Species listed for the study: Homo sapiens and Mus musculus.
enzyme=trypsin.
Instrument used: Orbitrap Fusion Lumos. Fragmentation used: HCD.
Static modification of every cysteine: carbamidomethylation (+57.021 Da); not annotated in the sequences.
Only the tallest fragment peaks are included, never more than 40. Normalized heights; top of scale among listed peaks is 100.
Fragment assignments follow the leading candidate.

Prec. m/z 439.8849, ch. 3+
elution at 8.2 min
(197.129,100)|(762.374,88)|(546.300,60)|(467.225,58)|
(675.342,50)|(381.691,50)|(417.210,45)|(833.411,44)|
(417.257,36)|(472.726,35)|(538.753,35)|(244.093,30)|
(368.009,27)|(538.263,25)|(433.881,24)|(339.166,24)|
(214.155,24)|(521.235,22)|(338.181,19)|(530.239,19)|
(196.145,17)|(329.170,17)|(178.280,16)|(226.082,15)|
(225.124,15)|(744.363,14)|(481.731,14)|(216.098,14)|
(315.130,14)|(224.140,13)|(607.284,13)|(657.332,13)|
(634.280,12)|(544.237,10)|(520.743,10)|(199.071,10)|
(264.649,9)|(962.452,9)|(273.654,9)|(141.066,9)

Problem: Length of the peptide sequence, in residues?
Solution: A total of 11 residues.

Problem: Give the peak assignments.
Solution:
417.257 → y3
546.300 → y4
273.654 → y4++
675.342 → y5
762.374 → y6
381.691 → y6++
833.411 → y7
417.210 → y7++
962.452 → y8
481.731 → y8++
538.753 → y9++
264.649 → y4-H2O++
657.332 → y5-H2O
329.170 → y5-H2O++
744.363 → y6-H2O
472.726 → y8-H2O++
530.239 → y9-NH3++
224.140 → b2-H2O
225.124 → b2-NH3
339.166 → b3-NH3
467.225 → b4-H2O
538.263 → b5-H2O
214.155 → a2
433.881 → p-H2O+++
216.098 → int(NE-CO)
226.082 → int(NE-H2O)
244.093 → int(NE)
315.130 → int(NEA)

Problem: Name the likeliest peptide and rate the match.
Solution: QLNEASEENRK [very strong, 99%]

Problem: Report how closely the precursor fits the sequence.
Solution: theoretical_mz=439.8846; error=+0.6 ppm.

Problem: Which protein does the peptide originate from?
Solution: Coiled-coil domain-containing protein 138 (CCDC138, Q96M89, Homo sapiens), residues 285 to 295.

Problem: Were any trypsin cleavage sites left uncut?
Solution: The missed-cleavage count is 1, with no cut after R10.